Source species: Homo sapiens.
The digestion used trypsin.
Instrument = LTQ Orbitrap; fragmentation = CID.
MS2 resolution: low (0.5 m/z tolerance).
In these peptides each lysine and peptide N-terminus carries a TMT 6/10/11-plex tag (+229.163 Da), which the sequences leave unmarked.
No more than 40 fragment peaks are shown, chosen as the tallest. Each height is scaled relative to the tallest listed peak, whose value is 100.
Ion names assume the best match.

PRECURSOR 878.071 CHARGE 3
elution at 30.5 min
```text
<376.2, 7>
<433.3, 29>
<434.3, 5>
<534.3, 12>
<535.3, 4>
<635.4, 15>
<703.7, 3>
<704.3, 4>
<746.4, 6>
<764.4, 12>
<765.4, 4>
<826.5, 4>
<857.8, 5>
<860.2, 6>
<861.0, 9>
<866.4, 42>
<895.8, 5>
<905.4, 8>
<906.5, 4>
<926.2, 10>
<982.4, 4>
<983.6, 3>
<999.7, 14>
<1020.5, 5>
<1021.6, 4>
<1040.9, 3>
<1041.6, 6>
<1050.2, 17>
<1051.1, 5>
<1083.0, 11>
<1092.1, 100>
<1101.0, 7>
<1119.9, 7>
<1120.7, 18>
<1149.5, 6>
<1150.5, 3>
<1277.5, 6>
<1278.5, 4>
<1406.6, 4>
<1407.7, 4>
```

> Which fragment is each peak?
376.2,y1 +K
433.3,y2 +G
534.3,y3 +T
635.4,y4 +T
764.4,y5 +E
982.4,y7 +SM
905.4,b7
1020.5,b8 +D
1149.5,b9 +E
1277.5,b10 +Q
1406.6,b11 +E
999.7,b16²⁺
1050.2,b17²⁺ +T
746.4,y5-H2O
926.2,b15-H2O²⁺
1040.9,b17-H2O²⁺
1119.9,b19-H2O²⁺
434.3,y2 iso1
535.3,y3 iso1
765.4,y5 iso1
906.5,b7 iso1
983.6,y7 iso1
1021.6,b8 iso1
1150.5,b9 iso1
1278.5,b10 iso1
1407.7,b11 iso1

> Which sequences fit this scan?
GGTMTDLDEQEDESMETTGK
ID confidence: 99%

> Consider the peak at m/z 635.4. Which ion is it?
What appears at m/z 635.4 is y4, namely the last 4 residues (TTGK), charge 1+.

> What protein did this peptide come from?
SWI/SNF complex subunit SMARCC2 (SMARCC2, Q8TAQ2), residues 374 to 393.

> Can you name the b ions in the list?
b7, b8, b9, b10, b11, b16 and b17.

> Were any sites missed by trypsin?
Count: 0.